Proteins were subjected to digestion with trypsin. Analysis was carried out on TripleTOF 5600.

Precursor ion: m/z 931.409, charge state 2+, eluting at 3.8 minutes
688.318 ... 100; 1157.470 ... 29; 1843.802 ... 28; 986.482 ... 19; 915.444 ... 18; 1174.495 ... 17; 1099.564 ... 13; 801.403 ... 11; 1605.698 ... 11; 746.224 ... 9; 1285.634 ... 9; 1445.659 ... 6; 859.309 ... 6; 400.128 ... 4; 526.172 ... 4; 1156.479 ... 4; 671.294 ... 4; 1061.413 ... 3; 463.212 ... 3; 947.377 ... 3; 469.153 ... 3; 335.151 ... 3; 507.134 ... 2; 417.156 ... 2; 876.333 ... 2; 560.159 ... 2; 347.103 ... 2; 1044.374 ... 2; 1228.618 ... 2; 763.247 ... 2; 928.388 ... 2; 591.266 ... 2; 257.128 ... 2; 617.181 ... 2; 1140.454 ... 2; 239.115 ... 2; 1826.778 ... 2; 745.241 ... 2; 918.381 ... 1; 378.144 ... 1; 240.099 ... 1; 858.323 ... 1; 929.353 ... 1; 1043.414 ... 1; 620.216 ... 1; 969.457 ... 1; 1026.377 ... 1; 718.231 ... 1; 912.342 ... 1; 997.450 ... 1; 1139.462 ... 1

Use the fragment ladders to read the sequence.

Precursor m/z 931.409 at 2+ works out to 1860.803 Da neutral mass.

The y-ion series, read from the C-terminus, with a start of 19.018 (water plus a proton):
y2 335.151: +316.133 = a gap, perhaps C(+57.02) + R
y3 463.212: +128.061 = Q
y4 591.266: +128.054 = Q
y5 688.318: +97.052 = P
y6 801.403: +113.085 = L/I
y7 915.444: +114.041 = N
y8 986.482: +71.038 = A
y9 1099.564: +113.082 = L/I
y10 1228.618: +129.054 = E
y11 1285.634: +57.016 = G
y12 1445.659: +160.025 = C(+57.02)
y13 1605.698: +160.039 = C(+57.02)
From the end of the y ladder to the whole peptide (MH+): 256.11 = maybe Q + Q

b ladder (N-terminus first), start = proton (1.007):
b2 257.128: +256.121 = maybe Q + Q
b3 417.156: +160.028 = C(+57.02)
b ion 763.247: +346.091 = a gap, perhaps C(+57.02) + W
b ion 876.333: +113.086 = L/I
b ion 947.377: +71.044 = A
b ion 1061.413: +114.036 = N
b ion 1174.495: +113.082 = L/I

Putting the steps together: (256.121 Da)C[+57.0215]C[+57.0215]GELANLPQQ(316.133 Da). This is not a full sequence. L is written for L/I.

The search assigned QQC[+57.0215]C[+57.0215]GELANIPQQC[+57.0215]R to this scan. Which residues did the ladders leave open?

Gap 256.121 -> QQ (256.117)
Gap 316.133 -> C[+57.0215]R (316.132)
Calculated mass 1860.803 Da; observed 1860.803 Da.

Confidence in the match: 99%
Peak labels:
mz,ion
239.12,b2-H2O+
240.10,b2-NH3+
257.13,b2+
335.15,y2+
347.10,internal C[+57.0215]GE
400.13,b3-NH3+
417.16,b3+
463.21,y3+
507.13,internal C[+57.0215]C[+57.0215]GE
560.16,b4-NH3+
591.27,y4+
617.18,b5-NH3+
671.29,y5-NH3+
688.32,y5+
745.24,b6-H2O+
746.22,b6-NH3+
763.25,b6+
801.40,y6+
858.32,b7-H2O+
859.31,b7-NH3+
876.33,b7+
915.44,y7+
929.35,b8-H2O+
947.38,b8+
969.46,y8-NH3+
986.48,y8+
1043.41,b9-H2O+
1044.37,b9-NH3+
1061.41,b9+
1099.56,y9+
1156.48,b10-H2O+
1157.47,b10-NH3+
1174.50,b10+
1228.62,y10+
1285.63,y11+
1445.66,y12+
1605.70,y13+